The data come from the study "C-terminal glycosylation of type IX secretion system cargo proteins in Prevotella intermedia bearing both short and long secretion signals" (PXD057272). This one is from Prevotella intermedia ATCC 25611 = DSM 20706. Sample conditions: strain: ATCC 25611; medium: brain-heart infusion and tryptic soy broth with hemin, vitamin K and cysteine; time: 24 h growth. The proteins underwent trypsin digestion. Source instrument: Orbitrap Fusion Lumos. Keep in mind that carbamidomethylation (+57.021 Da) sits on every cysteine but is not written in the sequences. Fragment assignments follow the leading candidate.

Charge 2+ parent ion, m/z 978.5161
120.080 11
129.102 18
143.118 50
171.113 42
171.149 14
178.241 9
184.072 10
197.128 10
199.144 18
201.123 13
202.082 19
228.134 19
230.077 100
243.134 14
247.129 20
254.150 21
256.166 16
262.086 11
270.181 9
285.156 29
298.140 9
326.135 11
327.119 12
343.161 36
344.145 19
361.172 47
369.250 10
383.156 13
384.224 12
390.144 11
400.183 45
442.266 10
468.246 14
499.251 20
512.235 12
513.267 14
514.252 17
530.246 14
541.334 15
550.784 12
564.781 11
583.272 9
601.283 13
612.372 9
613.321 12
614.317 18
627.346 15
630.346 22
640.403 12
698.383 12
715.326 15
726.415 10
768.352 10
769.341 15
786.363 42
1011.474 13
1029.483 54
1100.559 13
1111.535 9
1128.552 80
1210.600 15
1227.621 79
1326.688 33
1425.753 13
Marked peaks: y2 at 247.129 | y3 at 361.172 | y6 at 630.346 | b5 at 530.246 | b6 at 601.283 | b7 at 715.326 | b8 at 786.363 | b10 at 1029.483 | b11 at 1128.552 | b11^2+ at 564.781 | b12 at 1227.621 | b12^2+ at 614.317 | b13 at 1326.688 | b14 at 1425.753 | y3-H2O at 343.161 | y3-NH3 at 344.145 | y5-H2O at 513.267 | y5-NH3 at 514.252 | y6-NH3 at 613.321 | b3-H2O at 254.150 | b5-H2O at 512.235 | b6-H2O at 583.272 | b8-H2O at 768.352 | b8-NH3 at 769.341 | b10-H2O at 1011.474 | b11-NH3 at 1111.535 | b12-NH3 at 1210.600 | a11 at 1100.559 | internal GI-CO at 143.118 | internal GI at 171.113 | internal VV-CO at 171.149 | internal VV at 199.144 | internal SL at 201.123 | internal ND-CO at 202.082 | internal IN at 228.134 | internal ND at 230.077 | internal LE at 243.134 | internal VVG at 256.166 | internal VGI at 270.181 | internal GIN at 285.156 | internal VVGI at 369.250 | internal VGIN at 384.224 | internal GIND at 400.183 | internal KDVV at 442.266
Sequence: ASLEEANAKDVVVVGINDL (confidence 0.99)
PTMs: none
Monoisotopic mass: 1955.0211 Da
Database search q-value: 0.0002
Observed mass: 1955.018 Da
Specificity: one end was not made by the enzyme
Residues whose order the peaks leave open: A1-E5, K9-D10, G15-I16, D18-L19